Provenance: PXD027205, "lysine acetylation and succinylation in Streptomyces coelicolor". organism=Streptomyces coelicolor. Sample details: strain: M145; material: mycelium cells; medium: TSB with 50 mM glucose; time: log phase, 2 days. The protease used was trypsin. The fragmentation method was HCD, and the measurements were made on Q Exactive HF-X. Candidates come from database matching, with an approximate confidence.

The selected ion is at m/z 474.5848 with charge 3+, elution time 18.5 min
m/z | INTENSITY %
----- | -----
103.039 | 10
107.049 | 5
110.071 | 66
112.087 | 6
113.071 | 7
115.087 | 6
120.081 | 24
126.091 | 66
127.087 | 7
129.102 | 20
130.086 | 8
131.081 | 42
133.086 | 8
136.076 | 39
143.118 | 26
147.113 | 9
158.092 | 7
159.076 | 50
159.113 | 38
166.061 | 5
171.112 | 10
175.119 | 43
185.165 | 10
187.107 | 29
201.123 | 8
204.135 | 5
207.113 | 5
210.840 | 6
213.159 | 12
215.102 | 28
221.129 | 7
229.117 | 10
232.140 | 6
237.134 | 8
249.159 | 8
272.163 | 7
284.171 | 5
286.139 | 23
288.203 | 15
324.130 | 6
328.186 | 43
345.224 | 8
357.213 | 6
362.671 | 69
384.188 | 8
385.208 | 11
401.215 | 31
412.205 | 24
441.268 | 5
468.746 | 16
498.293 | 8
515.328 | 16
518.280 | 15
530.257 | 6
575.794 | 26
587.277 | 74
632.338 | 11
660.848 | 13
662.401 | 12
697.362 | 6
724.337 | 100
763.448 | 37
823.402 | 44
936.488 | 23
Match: TGLDVLVHGEPER
Assignment confidence: 99%
Chemical formula: C61H100N18O21 | Monoisotopic mass: 1420.7310 Da | Intensity explained: 69% | Backbone bonds with an ion: 11 of 12 | From protein: 5-methyltetrahydropteroyltriglutamate--homocysteine methyltransferase (metE, Q93J59) | Protein's organism: Streptomyces coelicolor
Explained peaks: 175.119 [y1+]; 401.215 [y3+]; 530.257 [y4+]; 587.277 [y5+]; 724.337 [y6+]; 362.671 [y6++]; 823.402 [y7+]; 412.205 [y7++]; 936.488 [y8+]; 468.746 [y8++]; 518.280 [y9++]; 575.794 [y10++]; 632.338 [y11++]; 660.848 [y12++]; 159.076 [b2+]; 272.163 [b3+]; 158.092 [y1-NH3+]; 384.188 [y3-NH3+]; 131.081 [a2+]; 143.118 [internal-GL-CO]; 171.112 [internal-GL]; 185.165 [internal-VL-CO]; 187.107 [internal-DV-CO]; 201.123 [internal-LD-CO]; 213.159 [internal-VL]; 215.102 [internal-DV]; 229.117 [internal-LD]; 237.134 [internal-VH]; 286.139 [internal-GLD]; 324.130 [internal-HGE]; 328.186 [internal-LDV]; 385.208 [internal-GLDV]; 441.268 [internal-LDVL]; 110.071 [imm H]; 112.087 [imm R-NH3]